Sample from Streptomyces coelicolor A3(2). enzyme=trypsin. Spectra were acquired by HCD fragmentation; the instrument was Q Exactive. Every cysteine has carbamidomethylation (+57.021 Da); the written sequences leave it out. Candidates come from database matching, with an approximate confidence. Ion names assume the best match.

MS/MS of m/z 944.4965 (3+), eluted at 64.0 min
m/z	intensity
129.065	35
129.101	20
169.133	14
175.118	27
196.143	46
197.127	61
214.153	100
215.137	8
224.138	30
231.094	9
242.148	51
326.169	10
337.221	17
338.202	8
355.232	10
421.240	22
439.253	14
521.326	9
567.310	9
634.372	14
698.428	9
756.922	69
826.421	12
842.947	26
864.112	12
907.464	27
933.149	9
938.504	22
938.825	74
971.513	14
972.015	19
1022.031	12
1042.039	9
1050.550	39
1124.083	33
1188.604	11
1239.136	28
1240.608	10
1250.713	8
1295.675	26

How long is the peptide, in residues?
Its length is 26 residues.

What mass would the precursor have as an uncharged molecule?
M = (m/z − 1.00728) × 3 = 2830.468 Da.

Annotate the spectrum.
{"175.118": "y1", "521.326": "y9²⁺", "634.372": "y11²⁺", "756.922": "y14²⁺", "842.947": "y16²⁺", "907.464": "y17²⁺", "971.513": "y18²⁺", "1022.031": "y19²⁺", "1050.550": "y20²⁺", "1124.083": "y21²⁺", "1188.604": "y22²⁺", "1239.136": "y23²⁺", "826.421": "y23³⁺", "1295.675": "y24²⁺", "864.112": "y24³⁺", "242.148": "b2", "355.232": "b3", "698.428": "y6-NH3", "1250.713": "y11-NH3", "1042.039": "y20-NH3²⁺", "224.138": "b2-H2O", "337.221": "b3-H2O", "338.202": "b3-NH3", "439.253": "b4-NH3", "567.310": "b5-H2O", "214.153": "a2", "938.825": "p-NH3³⁺", "197.127": "int. IT-H2O", "215.137": "int. IT", "231.094": "int. TE", "326.169": "int. PEV", "972.015": "y18²⁺+i"}

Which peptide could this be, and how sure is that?
QIITEFGTKEGDTGSPEVQVALLSRR
Probability correct: 0.99